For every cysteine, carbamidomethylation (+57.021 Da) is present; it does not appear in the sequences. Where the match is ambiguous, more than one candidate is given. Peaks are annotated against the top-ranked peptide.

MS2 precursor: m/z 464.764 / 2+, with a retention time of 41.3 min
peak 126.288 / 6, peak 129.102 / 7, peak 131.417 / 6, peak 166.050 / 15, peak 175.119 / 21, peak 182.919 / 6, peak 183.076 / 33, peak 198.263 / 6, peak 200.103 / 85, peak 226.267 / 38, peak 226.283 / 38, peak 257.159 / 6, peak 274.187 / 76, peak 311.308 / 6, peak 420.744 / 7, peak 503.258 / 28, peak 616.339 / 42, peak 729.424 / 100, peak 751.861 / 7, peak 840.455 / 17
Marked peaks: [(175.12, "y1"), (183.08, "b2-NH3"), (200.10, "b2"), (257.16, "y2-NH3"), (274.19, "y2"), (503.26, "y4"), (616.34, "y5"), (729.42, "y6"), (840.46, "y7-NH3")]
Peptide: AQLINDVR
Reliability: very high, 99%
Runners-up: none in contention
Modified residues: none
Calculated monoisotopic mass: 927.5138 Da
Matched intensity: 74%
Precursor neutral mass: 927.513 Da

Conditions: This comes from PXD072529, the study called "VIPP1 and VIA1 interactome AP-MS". Species in the dataset: Synechocystis sp. PCC 6803 and Chlamydomonas reinhardtii. Digitonin lysis, anti-VIPP1 (Protein A Dynabeads) or anti-FLAG M2 immunoprecipitation, SDS-PAGE, in-gel reduction, alkylation and trypsin digestion; nano-LC C18 with Orbitrap Exploris 480 FAIMS DDA or Orbitrap Astral DIA. Experimental condition: extract: co-immunoprecipitation eluate, in-gel trypsin digest. The proteins had been digested by trypsin. The experiment used HCD for fragmentation.